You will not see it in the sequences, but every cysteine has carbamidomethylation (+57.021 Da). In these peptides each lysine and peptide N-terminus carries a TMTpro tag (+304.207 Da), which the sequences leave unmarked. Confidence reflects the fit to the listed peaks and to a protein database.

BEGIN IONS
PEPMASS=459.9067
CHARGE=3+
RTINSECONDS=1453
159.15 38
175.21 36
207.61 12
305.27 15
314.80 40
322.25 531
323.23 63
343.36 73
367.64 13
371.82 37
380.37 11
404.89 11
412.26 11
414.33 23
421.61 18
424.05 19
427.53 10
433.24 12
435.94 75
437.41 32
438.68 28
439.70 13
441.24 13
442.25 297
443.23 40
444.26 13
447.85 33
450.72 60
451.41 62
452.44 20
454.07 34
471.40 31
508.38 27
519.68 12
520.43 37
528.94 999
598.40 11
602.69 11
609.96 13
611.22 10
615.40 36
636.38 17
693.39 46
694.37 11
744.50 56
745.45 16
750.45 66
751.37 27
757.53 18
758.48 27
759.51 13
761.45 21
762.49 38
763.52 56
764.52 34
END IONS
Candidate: HWGGQADFR
How sure: 0.99
Other possibilities: none close
Mods: only the fixed ones; Formula: C56[13C]7H89N17[15N]2O16; Backbone bonds with an ion: 8 of 8; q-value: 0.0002; Protein: Integrator complex assembly factor BRAT1 (BRAT1, Q6PJG6); Residues: 530-538; Taxon: Homo sapiens; Residues whose order the peaks leave open: none
Assignments: [(159.15, "Imm-W"), (175.21, "y1"), (322.25, "y2"), (343.36, "b3++"), (371.82, "b4++"), (414.33, "a1"), (435.94, "b5++"), (437.41, "y3"), (442.25, "b1"), (443.23, "b1 iso1"), (471.40, "b6++"), (508.38, "y4"), (528.94, "b7++"), (693.39, "y6"), (694.37, "y6 iso1"), (750.45, "y7"), (751.37, "y7 iso1")]

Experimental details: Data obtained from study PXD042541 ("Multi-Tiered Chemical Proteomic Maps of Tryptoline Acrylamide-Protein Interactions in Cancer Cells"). Species sampled: Homo sapiens. Sample details: strain: Ramos; material: cells. The protein sample was treated with trypsin for digestion. Fragmentation mode: CID. Fragment tolerance: 0.5 m/z.